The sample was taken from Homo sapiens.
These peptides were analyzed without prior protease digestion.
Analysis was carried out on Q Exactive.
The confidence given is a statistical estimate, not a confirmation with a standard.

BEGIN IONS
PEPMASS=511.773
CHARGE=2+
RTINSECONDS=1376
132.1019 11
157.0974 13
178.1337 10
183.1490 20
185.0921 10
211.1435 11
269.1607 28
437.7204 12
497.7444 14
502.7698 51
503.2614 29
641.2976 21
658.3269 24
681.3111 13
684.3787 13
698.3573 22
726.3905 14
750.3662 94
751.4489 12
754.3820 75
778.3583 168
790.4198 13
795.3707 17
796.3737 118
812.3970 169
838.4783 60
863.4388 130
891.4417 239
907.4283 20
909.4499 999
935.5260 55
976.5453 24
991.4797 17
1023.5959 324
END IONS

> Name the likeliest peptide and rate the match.
LPNSRGEHL - confident, 99%

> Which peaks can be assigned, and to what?
132.1019: y1
183.1490: a2
211.1435: b2
269.1607: y2
502.7698: p-H2O^2+
503.2614: p-NH3^2+
641.2976: internal PNSRGE
698.3573: y6
726.3905: a7
754.3820: b7
795.3707: y7-NH3
812.3970: y7
891.4417: b8
909.4499: y8

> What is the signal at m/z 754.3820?
m/z 754.3820 corresponds to b7, i.e. the first 7 residues (LPNSRGE), charge 1+.